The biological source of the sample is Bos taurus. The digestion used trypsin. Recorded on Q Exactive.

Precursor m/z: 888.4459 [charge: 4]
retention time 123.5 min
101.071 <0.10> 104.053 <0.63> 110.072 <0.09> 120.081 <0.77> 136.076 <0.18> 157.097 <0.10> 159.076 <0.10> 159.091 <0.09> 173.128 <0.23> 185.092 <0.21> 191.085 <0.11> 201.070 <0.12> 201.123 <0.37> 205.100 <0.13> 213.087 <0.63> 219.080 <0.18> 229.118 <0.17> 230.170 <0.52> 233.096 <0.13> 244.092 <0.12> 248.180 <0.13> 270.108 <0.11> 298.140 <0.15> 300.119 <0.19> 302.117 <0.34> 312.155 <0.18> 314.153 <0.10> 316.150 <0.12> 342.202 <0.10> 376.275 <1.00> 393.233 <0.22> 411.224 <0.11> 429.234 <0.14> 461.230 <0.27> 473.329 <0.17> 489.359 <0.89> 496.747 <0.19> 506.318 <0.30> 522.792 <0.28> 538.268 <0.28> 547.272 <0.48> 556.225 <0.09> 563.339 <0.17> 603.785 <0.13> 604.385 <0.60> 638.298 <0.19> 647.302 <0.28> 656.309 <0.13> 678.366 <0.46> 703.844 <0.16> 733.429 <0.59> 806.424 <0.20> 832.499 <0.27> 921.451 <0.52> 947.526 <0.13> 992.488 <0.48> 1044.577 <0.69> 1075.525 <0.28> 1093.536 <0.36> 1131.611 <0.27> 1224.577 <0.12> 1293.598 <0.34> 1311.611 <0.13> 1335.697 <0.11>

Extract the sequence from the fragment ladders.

The precursor is at m/z 888.4459, its charge is 4+, and its neutral mass is 3549.754 Da.

y ions, from the C-terminus, starting at water plus a proton (19.018):
y1 376.275: +357.257 = K(+229.16)
y2 489.359: +113.084 = L/I
y3 604.385: +115.026 = D
y4 733.429: +129.044 = E
y5 832.499: +99.070 = V
y6 947.526: +115.027 = D
y7 1044.577: +97.051 = P
y8 1131.611: +87.034 = S
y10 1335.697: +204.086 = a gap that may be F + G (this step gives no order)
Step from the final y ion to the whole peptide (MH+): 2215.06 = an unresolved gap

From the N-terminus, the b series, with one proton (1.007) as its origin:
b1 393.233: +392.226 = Y with the terminal +229.16
b2 506.318: +113.085 = L/I
b3 563.339: +57.021 = G
b4 678.366: +115.027 = D
b5 806.424: +128.058 = Q
b6 921.451: +115.027 = D
b7 992.488: +71.037 = A
b8 1093.536: +101.048 = T
b9 1224.577: +131.041 = M
b10 1311.611: +87.034 = S

Across the two ladders, b 1311.611 to the complement of y 1335.697: 904.46 = an unresolved gap

These steps get as far as [TMT6plex]-YLGDQDATMS<gap 904.46><gap 204.086>SPDVEDLK[TMT6plex], leaving the gaps open. L is written for L/I.

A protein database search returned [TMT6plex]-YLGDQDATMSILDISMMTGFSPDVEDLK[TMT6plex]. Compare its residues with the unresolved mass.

ILDISMMT weighs 904.440, for the gap of 904.46.
GF weighs 204.090, for the gap of 204.086.
The whole peptide comes to 3549.733 Da, against 3549.754 measured.

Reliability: probable, 90%
Identified fragments:
y1: 376.275
y2: 489.359
y3: 604.385
y4: 733.429
y5: 832.499
y6: 947.526
y7: 1044.577
y7(2+): 522.792
y8: 1131.611
y10: 1335.697
b1: 393.233
b2: 506.318
b3: 563.339
b4: 678.366
b5: 806.424
b6: 921.451
b7: 992.488
b8: 1093.536
b9: 1224.577
b10: 1311.611
b8-18: 1075.525
b10-18: 1293.598
internal SP-28: 157.097
internal TG: 159.076
internal SI-28: 173.128
internal SP: 185.092
internal MS-28: 191.085
internal MS-18: 201.070
internal SI: 201.123
internal TM-28: 205.100
internal PD: 213.087
internal MS: 219.080
internal LD: 229.118
internal TM: 233.096
internal DQ: 244.092
internal DIS-18: 298.140
internal SPD: 300.119
internal PDV: 312.155
internal DIS: 316.150
internal ILD: 342.202
internal SILD: 429.234
internal PDVED: 556.225
imm(Q): 101.071
imm(M): 104.053
imm(F): 120.081
imm(Y): 136.076
intact tag: 230.170